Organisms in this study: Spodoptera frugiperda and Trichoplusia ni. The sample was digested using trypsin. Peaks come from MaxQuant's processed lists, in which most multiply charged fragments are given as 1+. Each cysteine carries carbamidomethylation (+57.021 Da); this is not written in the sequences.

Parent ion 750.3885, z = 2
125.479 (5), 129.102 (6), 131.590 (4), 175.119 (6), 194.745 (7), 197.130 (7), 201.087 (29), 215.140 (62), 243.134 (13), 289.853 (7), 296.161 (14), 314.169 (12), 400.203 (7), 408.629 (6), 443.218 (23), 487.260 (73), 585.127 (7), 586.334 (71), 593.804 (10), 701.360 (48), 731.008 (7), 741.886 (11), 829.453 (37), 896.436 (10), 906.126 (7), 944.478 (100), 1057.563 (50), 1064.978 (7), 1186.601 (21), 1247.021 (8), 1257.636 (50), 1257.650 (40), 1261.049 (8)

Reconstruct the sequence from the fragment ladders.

The precursor sits at m/z 750.3885 with charge 2+, so the neutral mass is 1498.762 Da.

y series, C-terminal residue first, counted from water plus a proton (19.018):
y1 175.119: +156.101 = R
y ion 487.260: +312.141 = a gap of unknown composition
y ion 586.334: +99.074 = V
y ion 701.360: +115.026 = D
y ion 829.453: +128.093 = K
y ion 944.478: +115.025 = D
y ion 1057.563: +113.085 = L/I
y ion 1186.601: +129.038 = E
y ion 1257.650: +71.049 = A
From the last y ion up to MH+: 242.12 = a gap, perhaps E + L/I, or K + N, or N + Q

Start at 1.007 (a proton) and follow the b series from the N-terminus:
b2 243.134: +242.127 = a gap, perhaps E + L/I, or K + N
b3 314.169: +71.035 = A
b4 443.218: +129.049 = E

These steps get as far as (242.127 Da)AELDKDV(312.141 Da)R, leaving the gaps open. L = Leu or Ile.

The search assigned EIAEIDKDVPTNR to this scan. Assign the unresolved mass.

Gap 242.127 -> EI (242.127)
Gap 312.141 -> PTN (312.143)
Calculated mass 1498.763 Da; observed 1498.762 Da.

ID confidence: firm, 99%
Labelled peaks: 175.119 is y1, 197.130 is internal-VP, 201.087 is internal-AE, 215.140 is a2, 243.134 is b2, 296.161 is b3-H2O, 314.169 is b3, 443.218 is b4, 487.260 is y4, 586.334 is y5, 593.804 is y10^2, 701.360 is y6, 741.886 is parent-NH3^2, 829.453 is y7, 896.436 is b8-H2O, 944.478 is y8, 1057.563 is y9, 1186.601 is y10, 1257.650 is y11